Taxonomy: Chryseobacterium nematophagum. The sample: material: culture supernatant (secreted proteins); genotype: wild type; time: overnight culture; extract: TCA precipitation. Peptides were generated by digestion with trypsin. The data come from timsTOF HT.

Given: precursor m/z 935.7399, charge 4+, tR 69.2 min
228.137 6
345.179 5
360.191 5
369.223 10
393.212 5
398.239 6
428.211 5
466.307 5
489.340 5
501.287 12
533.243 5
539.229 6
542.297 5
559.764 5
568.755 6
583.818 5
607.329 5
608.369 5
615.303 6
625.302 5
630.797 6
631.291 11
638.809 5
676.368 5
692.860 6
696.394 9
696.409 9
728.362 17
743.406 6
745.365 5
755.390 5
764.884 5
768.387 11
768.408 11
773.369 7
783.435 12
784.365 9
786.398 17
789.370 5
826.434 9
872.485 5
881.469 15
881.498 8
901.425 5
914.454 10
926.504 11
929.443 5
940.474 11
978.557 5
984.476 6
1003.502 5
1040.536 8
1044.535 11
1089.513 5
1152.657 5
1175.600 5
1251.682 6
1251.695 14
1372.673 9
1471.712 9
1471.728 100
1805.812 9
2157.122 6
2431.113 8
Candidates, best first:
* NLVAAGVADEVLVQVSYAIGVAEPC[Carbamidomethyl]GLYINTFGTTK (strong, 90%)
Mods: carbamidomethylation on C25 | Formula: C168H267N41O53S | Theoretical neutral mass: 3738.9179 Da | Error: +3.4 ppm | Share of listed intensity explained: 34% | Cleavages seen: 10 of 35 | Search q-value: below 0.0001 | Taxon: Chryseobacterium nematophagum | Order not fixed by the main ion series: N1-L2, V3-A4, A5-A8, D9-E10, V11-V13, Q14-I19, G20-E23, P24-L27, N30-K36
Fragment annotation:
b2 228.137
b4 398.239
b8 696.409
y7 768.387
y8 881.469
y17²⁺ 914.454
b10 940.474
y9 1044.535
b13 1251.695
y13 1471.728